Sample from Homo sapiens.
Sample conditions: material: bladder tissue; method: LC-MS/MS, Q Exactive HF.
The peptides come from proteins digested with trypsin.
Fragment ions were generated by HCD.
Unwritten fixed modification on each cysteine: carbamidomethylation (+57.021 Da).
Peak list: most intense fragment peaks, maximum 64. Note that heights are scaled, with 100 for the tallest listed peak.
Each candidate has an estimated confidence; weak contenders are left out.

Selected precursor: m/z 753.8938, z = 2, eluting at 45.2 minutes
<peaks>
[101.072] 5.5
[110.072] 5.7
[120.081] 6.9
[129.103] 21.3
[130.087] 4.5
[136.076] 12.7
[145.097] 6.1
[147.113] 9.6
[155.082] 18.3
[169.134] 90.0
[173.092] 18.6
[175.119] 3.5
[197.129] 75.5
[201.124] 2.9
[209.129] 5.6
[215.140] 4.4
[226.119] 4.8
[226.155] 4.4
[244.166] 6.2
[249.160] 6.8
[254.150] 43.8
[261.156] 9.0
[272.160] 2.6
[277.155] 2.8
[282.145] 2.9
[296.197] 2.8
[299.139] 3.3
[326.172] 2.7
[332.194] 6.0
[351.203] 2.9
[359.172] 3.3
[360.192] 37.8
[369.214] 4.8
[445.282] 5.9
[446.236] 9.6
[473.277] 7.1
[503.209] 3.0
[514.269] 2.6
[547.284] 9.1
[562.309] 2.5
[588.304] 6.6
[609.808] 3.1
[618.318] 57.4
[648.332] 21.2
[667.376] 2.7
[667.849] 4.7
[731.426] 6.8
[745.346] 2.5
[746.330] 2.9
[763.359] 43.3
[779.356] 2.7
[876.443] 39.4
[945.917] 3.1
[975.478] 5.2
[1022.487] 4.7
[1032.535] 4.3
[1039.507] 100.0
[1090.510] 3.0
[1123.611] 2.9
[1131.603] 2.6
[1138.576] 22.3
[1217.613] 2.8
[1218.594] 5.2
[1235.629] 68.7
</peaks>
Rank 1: ATVPVYIN(+0.98)TTNANK
Probability: 99%
Lower-ranked matches: nothing close
Monoisotopic mass: 1505.7726 Da
Precursor mass error: +0.3 ppm
Matched intensity: 89%
From protein: Protocadherin Fat 2 (FAT2, Q9NYQ8)
Observed mass: 1505.773 Da
Order taken from the database: A1-T2
Fragment matches: y(1)-H2O+ at 129.103; y(1)-NH3+ at 130.087; imm(Y) at 136.076; a(2)+ at 145.097; y(1)+ at 147.113; b(2)-H2O+ at 155.082; VP-CO internal at 169.134; b(2)+ at 173.092; VP internal at 197.129; TV internal at 201.124; a(3)+ at 244.166; YI-CO internal at 249.160; b(3)-H2O+ at 254.150; y(2)+ at 261.156; b(3)+ at 272.160; YI internal at 277.155; VPV internal at 296.197; y(3)+ at 332.194; b(4)-H2O+ at 351.203; PVY internal at 360.192; b(4)+ at 369.214; y(4)+ at 446.236; PVYI internal at 473.277; y(5)+ at 547.284; PVYIN(+0.98) internal at 588.304; y(11)-NH3++ at 609.808; y(11)++ at 618.318; y(6)+ at 648.332; y(12)++ at 667.849; y(7)-H2O+ at 745.346; y(7)-NH3+ at 746.330; y(7)+ at 763.359; y(8)+ at 876.443; y(9)-NH3+ at 1022.487; y(9)+ at 1039.507; y(10)+ at 1138.576; y(11)-H2O+ at 1217.613; y(11)-NH3+ at 1218.594; y(11)+ at 1235.629